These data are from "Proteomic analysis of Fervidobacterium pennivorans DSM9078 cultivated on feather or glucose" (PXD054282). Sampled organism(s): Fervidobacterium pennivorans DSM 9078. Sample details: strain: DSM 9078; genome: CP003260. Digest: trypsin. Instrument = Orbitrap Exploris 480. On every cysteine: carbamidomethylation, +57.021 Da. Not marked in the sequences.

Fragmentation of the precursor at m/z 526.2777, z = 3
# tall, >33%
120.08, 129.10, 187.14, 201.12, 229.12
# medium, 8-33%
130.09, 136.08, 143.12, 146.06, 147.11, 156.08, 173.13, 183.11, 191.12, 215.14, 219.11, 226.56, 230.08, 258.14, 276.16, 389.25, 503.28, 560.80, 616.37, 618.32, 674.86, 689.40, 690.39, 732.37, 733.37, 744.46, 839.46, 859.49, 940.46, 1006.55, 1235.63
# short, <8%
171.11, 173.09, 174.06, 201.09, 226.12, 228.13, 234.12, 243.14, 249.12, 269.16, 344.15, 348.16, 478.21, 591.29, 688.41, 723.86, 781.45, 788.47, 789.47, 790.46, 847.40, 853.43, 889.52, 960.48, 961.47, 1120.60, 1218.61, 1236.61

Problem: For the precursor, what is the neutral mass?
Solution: Using (m/z − 1.00728) × 3, the mass is 1575.811 Da.

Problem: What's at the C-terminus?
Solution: Lysine (K)

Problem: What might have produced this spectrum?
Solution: LDIDNFDKLNLEK, high, 99%

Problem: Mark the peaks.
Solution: {"y1": 147.11, "y2": 276.16, "y4": 503.28, "y5": 616.37, "y6": 744.46, "y7": 859.49, "y8": 1006.55, "y9": 1120.60, "y9²⁺": 560.80, "y10": 1235.63, "y10²⁺": 618.32, "y11²⁺": 674.86, "y12²⁺": 732.37, "b2": 229.12, "b8": 961.47, "y1-H2O": 129.10, "y1-NH3": 130.09, "y2-H2O": 258.14, "y4-H2O²⁺": 243.14, "y10-NH3": 1218.61, "y12-NH3²⁺": 723.86, "a2": 201.12, "internal LN": 228.13, "internal DN": 230.08, "internal DID": 344.15, "imm(F)": 120.08}

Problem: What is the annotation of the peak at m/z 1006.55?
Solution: It is y8 at m/z 1006.55: the last 8 residues (FDKLNLEK), charge 1+.